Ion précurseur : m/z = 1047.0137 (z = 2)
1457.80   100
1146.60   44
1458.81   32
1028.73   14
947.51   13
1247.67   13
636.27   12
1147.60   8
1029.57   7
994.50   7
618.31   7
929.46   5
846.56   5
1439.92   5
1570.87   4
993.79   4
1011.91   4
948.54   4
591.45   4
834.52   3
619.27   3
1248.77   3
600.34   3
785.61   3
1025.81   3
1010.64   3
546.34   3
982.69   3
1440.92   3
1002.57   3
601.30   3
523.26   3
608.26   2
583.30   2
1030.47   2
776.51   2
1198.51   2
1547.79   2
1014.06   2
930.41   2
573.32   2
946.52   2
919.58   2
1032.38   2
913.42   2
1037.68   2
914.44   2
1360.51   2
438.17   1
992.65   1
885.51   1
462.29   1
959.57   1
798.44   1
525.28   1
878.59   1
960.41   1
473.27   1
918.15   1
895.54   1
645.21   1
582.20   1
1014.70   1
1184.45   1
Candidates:
* YSSGQIPLTPSGEMVNGDIK (prob. 99%)
Calculated monoisotopic mass: 2092.0147 Da
Precursor mass error: -0.9 ppm
Intensity explained: 70%
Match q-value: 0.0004
Species: Bacillus subtilis
Cleavage: one end was not made by the enzyme
Residues the ladder does not order: Y1-Q5, P7-L8, P10-E13, M14-V15, N16-K20
Identified fragments:
m/z 1457.80: y14
m/z 1146.60: y11
m/z 1458.81: y14 isotope
m/z 947.51: b9
m/z 1247.67: y12
m/z 636.27: b6
m/z 1147.60: y11 isotope
m/z 618.31: b6-H2O
m/z 929.46: b9-H2O
m/z 846.56: b8
m/z 1439.92: y14-H2O
m/z 1570.87: y15
m/z 948.54: b9 isotope
m/z 1248.77: y12 isotope
m/z 546.34: y5
m/z 1440.92: y14-H2O isotope
m/z 523.26: b5
m/z 608.26: a6
m/z 776.51: y7
m/z 1547.79: b15

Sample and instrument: The analysed material came from Bacillus subtilis subsp. subtilis str. 168. Sample details: strain: 168 trp+; material: cells (intracellular proteins); extract: Lys-C digest; method: LTQ Orbitrap Elite, CID. The method of fragmentation was CID. Fragments were measured at unit resolution, so match them within 0.5 m/z.